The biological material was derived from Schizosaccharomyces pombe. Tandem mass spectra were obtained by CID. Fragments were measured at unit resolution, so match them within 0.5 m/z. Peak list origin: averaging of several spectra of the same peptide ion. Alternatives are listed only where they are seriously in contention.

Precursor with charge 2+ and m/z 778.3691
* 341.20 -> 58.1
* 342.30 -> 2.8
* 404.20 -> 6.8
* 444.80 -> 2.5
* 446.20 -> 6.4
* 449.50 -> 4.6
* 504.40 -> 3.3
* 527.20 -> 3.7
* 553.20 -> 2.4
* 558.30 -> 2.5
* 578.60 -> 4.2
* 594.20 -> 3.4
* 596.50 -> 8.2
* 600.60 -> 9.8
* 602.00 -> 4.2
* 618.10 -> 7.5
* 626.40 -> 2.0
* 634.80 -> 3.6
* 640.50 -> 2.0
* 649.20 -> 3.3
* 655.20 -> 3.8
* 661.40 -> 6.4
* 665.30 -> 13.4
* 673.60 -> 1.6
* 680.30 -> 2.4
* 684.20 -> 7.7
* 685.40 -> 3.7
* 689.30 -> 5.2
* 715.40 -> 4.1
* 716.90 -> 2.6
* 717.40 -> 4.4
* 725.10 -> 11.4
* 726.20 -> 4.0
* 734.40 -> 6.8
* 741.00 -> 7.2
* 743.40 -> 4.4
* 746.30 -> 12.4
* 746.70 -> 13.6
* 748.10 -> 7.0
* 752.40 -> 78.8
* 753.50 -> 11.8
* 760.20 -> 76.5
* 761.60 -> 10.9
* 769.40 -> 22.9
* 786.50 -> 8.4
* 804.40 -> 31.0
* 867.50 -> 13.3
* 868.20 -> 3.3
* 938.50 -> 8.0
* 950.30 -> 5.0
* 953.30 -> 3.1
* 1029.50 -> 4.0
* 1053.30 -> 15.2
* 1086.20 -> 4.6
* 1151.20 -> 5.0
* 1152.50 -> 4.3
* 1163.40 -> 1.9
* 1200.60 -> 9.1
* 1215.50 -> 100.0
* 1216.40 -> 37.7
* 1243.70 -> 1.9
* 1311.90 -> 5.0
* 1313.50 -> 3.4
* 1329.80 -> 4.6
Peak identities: 341.20 y3 +PPK; 655.20 y6 +QGE; 752.40 y7 +P; 867.50 y8 +D; 938.50 y9 +A; 1053.30 y10 +D; 1200.60 y11 +M(ox); 600.60 y11(2+); 665.30 y12(2+) +E; 689.30 b6; 804.40 b7 +D; 1029.50 b9 +PQ; 1215.50 b11 +GE; 734.40 y7-H2O; 661.40 a6; 769.40 precursor-H2O(2+); 753.50 y7 M+1; 1216.40 b11 M+1
Best candidate: ILEM(ox)DADPQGEPPK
Certainty: 0.99
Modified residues: oxidation on M4
Elemental formula: C66H106N16O25S
Explained intensity: 59%
Bond coverage: 9 of 13
Protein match: Glycerol-3-phosphate dehydrogenase, mitochondrial (gut2, O14400)
Residues: 290-303
Organism: Schizosaccharomyces pombe